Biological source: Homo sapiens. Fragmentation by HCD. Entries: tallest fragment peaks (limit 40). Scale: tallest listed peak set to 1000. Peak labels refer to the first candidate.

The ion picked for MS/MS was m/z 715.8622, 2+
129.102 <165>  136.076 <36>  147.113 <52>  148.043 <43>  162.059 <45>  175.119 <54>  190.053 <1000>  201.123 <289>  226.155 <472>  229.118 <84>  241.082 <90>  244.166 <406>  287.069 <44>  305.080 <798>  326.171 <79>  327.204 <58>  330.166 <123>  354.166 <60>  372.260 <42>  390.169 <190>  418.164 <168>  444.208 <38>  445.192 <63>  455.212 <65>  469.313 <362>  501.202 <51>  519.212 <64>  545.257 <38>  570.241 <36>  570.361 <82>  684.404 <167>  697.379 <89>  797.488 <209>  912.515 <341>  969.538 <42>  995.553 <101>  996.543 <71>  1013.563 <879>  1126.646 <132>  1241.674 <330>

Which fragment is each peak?
147.11: y1 | 244.17: y2 | 372.26: y3 | 469.31: y4 | 570.36: y5 | 684.40: y6 | 797.49: y7 | 912.52: y8 | 1013.56: y9 | 1126.65: y10 | 1241.67: y11 | 190.05: b1 | 305.08: b2 | 418.16: b3 | 519.21: b4 | 129.10: y1-H2O | 226.16: y2-H2O | 995.55: y9-H2O | 996.54: y9-NH3 | 241.08: b2-CH4SO | 287.07: b2-H2O | 354.17: b3-CH4SO | 455.21: b4-CH4SO | 501.20: b4-H2O | 570.24: b5-CH4SO | 162.06: a1 | 390.17: a3 | 201.12: int(DI-CO) | 229.12: int(DI) | 327.20: int(TPK) | 330.17: int(DIT) | 444.21: int(TDIN) | 445.19: int(DITD)

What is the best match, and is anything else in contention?
(+42.01)-M(+15.99)DITDINTPKPK
Assignment confidence: 0.99